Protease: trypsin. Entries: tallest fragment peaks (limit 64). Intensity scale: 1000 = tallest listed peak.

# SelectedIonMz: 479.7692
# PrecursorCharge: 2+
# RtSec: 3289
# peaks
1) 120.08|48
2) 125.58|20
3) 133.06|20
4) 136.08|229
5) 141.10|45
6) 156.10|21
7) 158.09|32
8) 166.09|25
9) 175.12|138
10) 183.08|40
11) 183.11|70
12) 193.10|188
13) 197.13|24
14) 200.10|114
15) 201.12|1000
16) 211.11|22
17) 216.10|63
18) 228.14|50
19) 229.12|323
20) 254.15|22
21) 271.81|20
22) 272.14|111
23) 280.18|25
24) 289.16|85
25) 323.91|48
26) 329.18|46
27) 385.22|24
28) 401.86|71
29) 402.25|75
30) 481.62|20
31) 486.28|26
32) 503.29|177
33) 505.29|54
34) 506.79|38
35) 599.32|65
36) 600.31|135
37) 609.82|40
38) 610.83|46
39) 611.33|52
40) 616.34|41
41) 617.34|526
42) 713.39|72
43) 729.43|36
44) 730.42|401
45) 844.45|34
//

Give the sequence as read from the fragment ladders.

The precursor appears at m/z 479.7692 with charge 2+; its neutral mass is 957.524 Da.

Starting from water plus a proton (19.018), the y series reads from the C-terminus:
y1 175.12: +156.10 = R
y2 289.16: +114.04 = N
y3 402.25: +113.09 = L/I
y4 503.29: +101.04 = T
y5 617.34: +114.05 = N
y6 730.42: +113.08 = L/I
Delta mass, final y ion to intact peptide (MH+): 228.11 = a gap (could be D + L/I, or E + V, or M + P, in either order)

These steps get as far as <gap 228.11>LNTLNR, leaving the gaps open. Mass does not tell L from I, so L stands for either.

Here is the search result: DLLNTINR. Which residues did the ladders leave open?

- DL: calculated 228.111, observed 228.11
Calculated mass 957.524 Da; observed 957.524 Da.

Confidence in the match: 0.99
Annotated peaks:
- y1+ +R, 175.12
- y2+ +N, 289.16
- y3+ +I, 402.25
- y4+ +T, 503.29
- y5+ +N, 617.34
- y6+ +L, 730.42
- b2+ +DL, 229.12
- y1-NH3+, 158.09
- y2-NH3+, 272.14
- y3-NH3+, 385.22
- y5-H2O+, 599.32
- y5-NH3+, 600.31
- y6-NH3+, 713.39
- b2-H2O+, 211.11
- a2+, 201.12
- internal NT, 216.10
- internal LN, 228.14
- internal LNT, 329.18